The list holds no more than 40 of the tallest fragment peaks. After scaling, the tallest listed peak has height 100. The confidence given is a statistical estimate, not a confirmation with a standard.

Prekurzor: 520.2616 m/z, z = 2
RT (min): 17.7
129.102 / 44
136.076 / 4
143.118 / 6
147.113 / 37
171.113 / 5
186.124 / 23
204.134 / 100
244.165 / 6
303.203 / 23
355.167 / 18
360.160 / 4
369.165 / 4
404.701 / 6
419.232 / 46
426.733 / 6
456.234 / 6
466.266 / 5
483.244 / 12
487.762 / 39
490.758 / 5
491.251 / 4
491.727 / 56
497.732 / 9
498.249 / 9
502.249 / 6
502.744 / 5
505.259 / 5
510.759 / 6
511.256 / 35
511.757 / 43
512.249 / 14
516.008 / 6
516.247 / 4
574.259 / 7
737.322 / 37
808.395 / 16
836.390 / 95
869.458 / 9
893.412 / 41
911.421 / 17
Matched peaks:
| m/z | ion |
|---|---|
| 147.11 | y1+ |
| 204.13 | y2+ |
| 303.20 | y3+ |
| 466.27 | y4+ |
| 419.23 | y7++ |
| 574.26 | b5+ |
| 737.32 | b6+ |
| 369.17 | b6++ |
| 836.39 | b7+ |
| 893.41 | b8+ |
| 129.10 | y1-H2O+ |
| 186.12 | y2-H2O+ |
| 360.16 | b6-H2O++ |
| 808.40 | a7+ |
| 511.26 | precursor-H2O++ |
| 136.08 | imm(Y) |
| 511.76 | precursor-H2O++ 13C |
Candidates:
- SDRNTYVGK [firm, 99%]
Chemical formula: C43H70N14O16
Theoretical neutral mass: 1038.5094 Da
Precursor mass error: -0.7 ppm
Intensity explained: 69%
Stretches of unproven order: S1-D2, R3-T5

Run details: Sample conditions: run type: standard. Fragmentation: HCD. These are synthetic peptides, not a digest.